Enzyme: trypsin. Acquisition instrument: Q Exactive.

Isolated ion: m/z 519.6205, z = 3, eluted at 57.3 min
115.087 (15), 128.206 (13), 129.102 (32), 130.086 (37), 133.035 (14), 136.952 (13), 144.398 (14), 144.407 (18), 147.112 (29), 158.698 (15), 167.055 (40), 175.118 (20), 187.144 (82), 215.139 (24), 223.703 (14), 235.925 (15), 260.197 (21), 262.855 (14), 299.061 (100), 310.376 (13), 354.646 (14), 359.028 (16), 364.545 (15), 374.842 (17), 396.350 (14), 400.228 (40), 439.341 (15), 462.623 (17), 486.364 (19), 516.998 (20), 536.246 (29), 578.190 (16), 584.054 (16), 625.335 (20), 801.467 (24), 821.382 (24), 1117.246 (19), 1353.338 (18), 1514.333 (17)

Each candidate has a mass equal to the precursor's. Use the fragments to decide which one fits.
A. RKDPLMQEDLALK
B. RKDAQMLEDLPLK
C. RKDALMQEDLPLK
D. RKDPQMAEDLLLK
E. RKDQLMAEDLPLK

RKDPQMAEDLLLK (D). Series b and y, matched ions: 3 for A, 3 for B, 3 for C, 8 for D and 3 for E.

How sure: confident
Ions assigned: 129.102 y(1)-H2O, 130.086 y(1)-NH3, 147.112 y(1), 187.144 y(3)^2+, 260.197 y(2), 400.228 b(3), 486.364 y(4), 536.246 b(9)^2+, 625.335 b(5), 801.467 y(7)